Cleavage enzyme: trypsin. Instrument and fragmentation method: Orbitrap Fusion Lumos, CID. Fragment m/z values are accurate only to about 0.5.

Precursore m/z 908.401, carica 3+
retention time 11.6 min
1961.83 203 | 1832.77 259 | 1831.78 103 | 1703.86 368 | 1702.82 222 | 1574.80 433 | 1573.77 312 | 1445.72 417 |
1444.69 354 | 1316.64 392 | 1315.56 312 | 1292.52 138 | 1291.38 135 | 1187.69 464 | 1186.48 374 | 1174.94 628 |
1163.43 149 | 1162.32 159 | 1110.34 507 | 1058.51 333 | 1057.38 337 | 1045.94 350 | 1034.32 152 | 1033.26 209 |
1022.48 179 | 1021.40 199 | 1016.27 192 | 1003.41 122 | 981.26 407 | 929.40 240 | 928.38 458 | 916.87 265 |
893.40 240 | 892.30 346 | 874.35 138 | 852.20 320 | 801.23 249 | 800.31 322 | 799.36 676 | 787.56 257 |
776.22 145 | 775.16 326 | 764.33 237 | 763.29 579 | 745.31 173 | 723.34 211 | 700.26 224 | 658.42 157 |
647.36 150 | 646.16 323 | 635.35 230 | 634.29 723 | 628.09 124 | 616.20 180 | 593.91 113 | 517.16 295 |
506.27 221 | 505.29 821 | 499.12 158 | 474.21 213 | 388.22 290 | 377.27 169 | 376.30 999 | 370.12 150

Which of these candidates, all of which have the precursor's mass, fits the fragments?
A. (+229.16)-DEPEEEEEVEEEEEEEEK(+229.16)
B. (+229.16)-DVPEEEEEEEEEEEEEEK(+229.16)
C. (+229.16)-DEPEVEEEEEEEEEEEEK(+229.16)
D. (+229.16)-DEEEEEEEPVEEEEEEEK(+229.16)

(+229.16)-DEPEVEEEEEEEEEEEEK(+229.16) (C).

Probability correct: 99%
Annotated peaks: 376.30 y1; 377.27 y1+i; 474.21 b2; 505.29 y2; 506.27 y2+i; 593.91 b8(2+); 634.29 y3; 635.35 y3+i; 658.42 b9(2+); 700.26 b4; 745.31 y4-H2O; 763.29 y4; 764.33 y4+i; 787.56 b11(2+); 799.36 b5; 800.31 b5+i; 852.20 b12(2+); 874.35 y5-H2O; 892.30 y5; 893.40 y5+i; 916.87 b13(2+); 928.38 b6; 929.40 b6+i; 981.26 b14(2+); 1003.41 y6-H2O or y14-H2O(2+); 1021.40 y6; 1057.38 b7; 1110.34 b16(2+); 1174.94 b17(2+); 1186.48 b8; 1315.56 b9; 1444.69 b10; 1831.78 b13